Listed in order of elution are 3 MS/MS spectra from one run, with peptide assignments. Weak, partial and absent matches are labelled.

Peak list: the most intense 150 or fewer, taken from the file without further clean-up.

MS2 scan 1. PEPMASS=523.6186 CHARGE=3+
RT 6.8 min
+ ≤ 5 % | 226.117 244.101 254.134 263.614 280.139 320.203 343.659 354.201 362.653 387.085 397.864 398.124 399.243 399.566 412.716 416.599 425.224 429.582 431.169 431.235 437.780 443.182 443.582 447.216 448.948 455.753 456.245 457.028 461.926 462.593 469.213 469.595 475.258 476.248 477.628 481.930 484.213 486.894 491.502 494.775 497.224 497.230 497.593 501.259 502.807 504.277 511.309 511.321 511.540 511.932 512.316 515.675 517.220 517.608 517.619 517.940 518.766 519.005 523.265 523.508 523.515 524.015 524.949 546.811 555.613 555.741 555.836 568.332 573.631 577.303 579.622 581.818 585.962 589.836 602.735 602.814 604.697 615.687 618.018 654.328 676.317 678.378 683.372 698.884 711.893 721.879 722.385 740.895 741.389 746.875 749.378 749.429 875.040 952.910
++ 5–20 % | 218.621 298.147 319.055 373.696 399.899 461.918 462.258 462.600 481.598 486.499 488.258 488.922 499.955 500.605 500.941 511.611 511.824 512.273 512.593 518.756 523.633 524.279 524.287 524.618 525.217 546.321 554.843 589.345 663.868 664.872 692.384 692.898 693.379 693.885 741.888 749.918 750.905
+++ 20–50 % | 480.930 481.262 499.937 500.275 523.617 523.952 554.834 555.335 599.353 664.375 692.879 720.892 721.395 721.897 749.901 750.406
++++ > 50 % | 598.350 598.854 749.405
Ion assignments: y7²⁺ at 437.78; y8²⁺ +F at 511.32; y9²⁺ +S at 554.83; y10²⁺ +S at 598.35; y11²⁺ +M at 663.87; y12²⁺ +G at 692.38; y12³⁺ at 461.93; y13²⁺ +G at 720.89; y13³⁺ at 480.93; y14²⁺ +G at 749.41; y14³⁺ at 499.94; y8-NH3²⁺ at 502.81; y9-NH3²⁺ at 546.32; y10-H2O²⁺ at 589.35; y10-NH3²⁺ at 589.84; y12-H2O²⁺ at 683.37; y13-H2O²⁺ at 711.89; y14-NH3²⁺ at 740.90; p-H2O³⁺ at 517.61; p-NH3³⁺ at 517.94; p³⁺ at 523.62; y13³⁺ 13C at 481.26; y13³⁺ 13C2 at 481.60; y13³⁺ 13C3 at 481.93; y14³⁺ 13C at 500.28; y14³⁺ 13C2 at 500.61; y14³⁺ 13C3 at 500.94; p³⁺ 13C at 523.95; p³⁺ 13C2 at 524.29; p³⁺ 13C3 at 524.62; y9²⁺ 13C at 555.34; y9²⁺ 13C2 at 555.84; y10²⁺ 13C at 598.85; y10²⁺ 13C2 at 599.35; y13²⁺ 13C at 721.40; y13²⁺ 13C2 at 721.90; y14²⁺ 13C at 749.90; y14²⁺ 13C2 at 750.41; y14²⁺ 13C3 at 750.91
Match: AGGGMSSFKTRVKSR
Est. probability: 99%
Precursor error: +5.5 ppm

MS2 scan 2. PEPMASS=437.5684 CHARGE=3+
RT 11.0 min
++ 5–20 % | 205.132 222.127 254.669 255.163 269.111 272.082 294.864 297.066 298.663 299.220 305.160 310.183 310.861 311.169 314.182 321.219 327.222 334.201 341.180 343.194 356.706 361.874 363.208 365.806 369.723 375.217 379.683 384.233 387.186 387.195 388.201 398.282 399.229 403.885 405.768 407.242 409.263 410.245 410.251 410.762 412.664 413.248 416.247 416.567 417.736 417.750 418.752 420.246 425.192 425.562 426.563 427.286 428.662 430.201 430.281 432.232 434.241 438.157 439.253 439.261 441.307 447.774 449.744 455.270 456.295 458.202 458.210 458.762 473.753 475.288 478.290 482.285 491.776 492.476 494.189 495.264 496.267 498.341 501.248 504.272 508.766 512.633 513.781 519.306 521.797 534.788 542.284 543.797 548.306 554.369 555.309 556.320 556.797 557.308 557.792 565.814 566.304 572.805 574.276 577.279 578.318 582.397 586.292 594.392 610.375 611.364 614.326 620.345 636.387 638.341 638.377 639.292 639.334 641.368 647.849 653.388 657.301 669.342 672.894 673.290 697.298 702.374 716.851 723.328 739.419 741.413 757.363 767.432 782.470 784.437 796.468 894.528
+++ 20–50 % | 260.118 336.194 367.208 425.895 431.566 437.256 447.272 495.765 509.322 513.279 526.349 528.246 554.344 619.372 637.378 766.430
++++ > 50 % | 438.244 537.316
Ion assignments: y2 +SY at 269.11; y4 +KM at 528.25; y6 +TQ at 757.36; y9²⁺ +RAV at 542.28; b3 +QVR at 384.23; b4 +A at 455.27; b5 +V at 554.34; b9²⁺ at 521.80; y5-NH3 at 639.29; b3-NH3 at 367.21; b5-NH3 at 537.32; b6-H2O at 637.38; b7-NH3 at 766.43; b8-NH3 at 894.53; b8-H2O²⁺ at 447.27; b9-NH3²⁺ at 513.28; b10-NH3²⁺ at 556.80; p-H2O³⁺ at 431.57; int. QKM at 388.20; b8-H2O²⁺ 13C at 447.77; b9-NH3²⁺ 13C at 513.78; b6-H2O 13C at 638.38; b7-NH3 13C at 767.43
Match: QVRAVTQKMSY
Est. probability: 85%
Precursor error: +1.6 ppm

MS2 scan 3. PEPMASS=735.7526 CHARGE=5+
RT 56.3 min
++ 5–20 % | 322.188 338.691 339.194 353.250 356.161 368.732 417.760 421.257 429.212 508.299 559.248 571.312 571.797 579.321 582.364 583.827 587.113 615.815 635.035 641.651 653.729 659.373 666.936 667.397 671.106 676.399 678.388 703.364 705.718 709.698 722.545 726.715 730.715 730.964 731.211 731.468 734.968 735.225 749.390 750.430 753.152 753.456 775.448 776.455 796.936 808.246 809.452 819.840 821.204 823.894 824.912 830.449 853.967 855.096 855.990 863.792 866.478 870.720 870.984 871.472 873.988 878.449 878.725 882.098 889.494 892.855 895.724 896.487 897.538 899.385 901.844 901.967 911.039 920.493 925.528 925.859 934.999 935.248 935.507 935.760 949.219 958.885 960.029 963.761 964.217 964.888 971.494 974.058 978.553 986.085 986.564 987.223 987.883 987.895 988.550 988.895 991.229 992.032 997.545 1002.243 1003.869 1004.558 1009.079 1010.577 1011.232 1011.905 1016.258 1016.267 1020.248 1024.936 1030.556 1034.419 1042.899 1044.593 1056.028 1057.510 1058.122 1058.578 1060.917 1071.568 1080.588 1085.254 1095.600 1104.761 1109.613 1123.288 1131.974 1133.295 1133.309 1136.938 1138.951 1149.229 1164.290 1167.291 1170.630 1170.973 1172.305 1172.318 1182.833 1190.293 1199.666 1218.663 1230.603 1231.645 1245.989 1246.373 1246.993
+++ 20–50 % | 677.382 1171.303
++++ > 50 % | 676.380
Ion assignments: nothing assigned
Match: unknown

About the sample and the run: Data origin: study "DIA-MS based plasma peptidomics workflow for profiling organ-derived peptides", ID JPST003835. In terms of species, the sample is from Mus musculus. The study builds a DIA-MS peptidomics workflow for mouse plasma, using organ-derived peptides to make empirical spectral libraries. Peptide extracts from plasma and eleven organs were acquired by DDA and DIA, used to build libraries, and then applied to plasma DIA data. Recorded for this sample: material: muscle; extract: endogenous peptide extract. The workflow contained no protease digestion step. For these measurements the instrument was timsTOF HT.